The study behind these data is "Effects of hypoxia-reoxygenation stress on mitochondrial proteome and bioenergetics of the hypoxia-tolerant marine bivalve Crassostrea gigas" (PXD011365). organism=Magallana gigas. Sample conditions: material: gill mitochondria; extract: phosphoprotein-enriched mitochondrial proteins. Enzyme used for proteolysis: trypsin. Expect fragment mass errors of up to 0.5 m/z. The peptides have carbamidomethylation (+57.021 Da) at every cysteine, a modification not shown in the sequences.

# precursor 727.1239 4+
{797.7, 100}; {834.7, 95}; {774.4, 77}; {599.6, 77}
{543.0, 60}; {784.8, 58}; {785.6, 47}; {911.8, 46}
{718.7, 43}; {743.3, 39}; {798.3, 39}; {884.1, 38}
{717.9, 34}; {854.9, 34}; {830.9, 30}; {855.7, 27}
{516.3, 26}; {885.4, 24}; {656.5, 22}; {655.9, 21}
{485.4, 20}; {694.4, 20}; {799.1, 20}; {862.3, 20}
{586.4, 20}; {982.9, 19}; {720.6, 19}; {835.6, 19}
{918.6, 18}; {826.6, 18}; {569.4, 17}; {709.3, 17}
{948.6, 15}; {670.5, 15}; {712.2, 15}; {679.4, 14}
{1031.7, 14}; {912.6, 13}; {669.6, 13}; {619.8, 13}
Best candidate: TAMLVYFGQQVVEEILDVQRPGCPR
Chance of being right: 99%
Chemical formula: C128H205N35O38S2
Mass error: +1.3 ppm
Cleavages seen: 12 of 24
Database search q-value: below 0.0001
Measured neutral mass: 2904.466 Da
Fragment assignments: 586.4 = y5; 485.4 = y8++; 543.0 = y9++; 599.6 = y10++; 655.9 = y11++; 720.6 = y12++; 784.8 = y13++; 834.7 = y14++; 884.1 = y15++; 743.3 = y19+++; 797.7 = y20+++; 516.3 = b5; 679.4 = b6; 826.6 = b7; 669.6 = b12++; 798.3 = b14++; 854.9 = b15++; 911.8 = b16++